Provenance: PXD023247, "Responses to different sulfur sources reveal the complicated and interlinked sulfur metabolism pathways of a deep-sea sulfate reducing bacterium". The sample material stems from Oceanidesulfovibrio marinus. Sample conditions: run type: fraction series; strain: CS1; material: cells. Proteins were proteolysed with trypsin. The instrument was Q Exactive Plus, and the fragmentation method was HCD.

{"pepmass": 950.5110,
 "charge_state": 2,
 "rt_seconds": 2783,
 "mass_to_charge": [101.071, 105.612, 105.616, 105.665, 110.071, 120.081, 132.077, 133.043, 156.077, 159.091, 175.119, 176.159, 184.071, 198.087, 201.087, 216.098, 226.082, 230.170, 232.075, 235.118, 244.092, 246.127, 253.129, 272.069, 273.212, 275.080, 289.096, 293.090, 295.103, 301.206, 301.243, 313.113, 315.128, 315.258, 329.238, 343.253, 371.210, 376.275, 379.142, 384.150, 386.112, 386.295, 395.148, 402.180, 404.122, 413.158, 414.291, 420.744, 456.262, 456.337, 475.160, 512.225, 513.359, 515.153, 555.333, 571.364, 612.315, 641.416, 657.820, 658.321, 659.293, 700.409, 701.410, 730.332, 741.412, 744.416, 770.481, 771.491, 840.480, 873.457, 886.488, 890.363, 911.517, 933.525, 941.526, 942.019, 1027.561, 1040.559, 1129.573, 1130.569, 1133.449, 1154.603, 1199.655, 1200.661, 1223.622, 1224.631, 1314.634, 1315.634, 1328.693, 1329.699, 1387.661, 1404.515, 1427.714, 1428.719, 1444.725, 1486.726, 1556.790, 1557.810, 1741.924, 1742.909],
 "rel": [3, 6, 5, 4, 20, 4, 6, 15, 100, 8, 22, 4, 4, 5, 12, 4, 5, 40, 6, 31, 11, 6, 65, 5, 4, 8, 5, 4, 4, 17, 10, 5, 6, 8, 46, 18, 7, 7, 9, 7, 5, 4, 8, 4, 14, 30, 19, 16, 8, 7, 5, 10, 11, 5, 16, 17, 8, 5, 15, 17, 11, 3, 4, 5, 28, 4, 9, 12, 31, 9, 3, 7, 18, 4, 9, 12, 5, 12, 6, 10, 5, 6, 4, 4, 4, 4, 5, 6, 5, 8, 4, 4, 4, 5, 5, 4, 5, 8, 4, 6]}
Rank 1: (+229.16)-AIVQEAADEAIAWQR [90%]
PTMs: a TMT 6/10/11-plex tag on the N-terminus; Molecular formula: C81[13C]4H135N22[15N]O26; Monoisotopic mass: 1899.0053 Da; Bond coverage: 7 of 14; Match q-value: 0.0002; Order taken from the database: E5-D8, A10-Q14
Ions assigned:
y1	175.119
y6	744.416
y7	873.457
y12	1387.661
y13	1486.726
b1	301.206
b2	414.291
b3	513.359
b4	641.416
b8	1027.561
a1	273.212
a2	386.295
immonium Q	101.071
immonium W	159.091
whole tag	230.170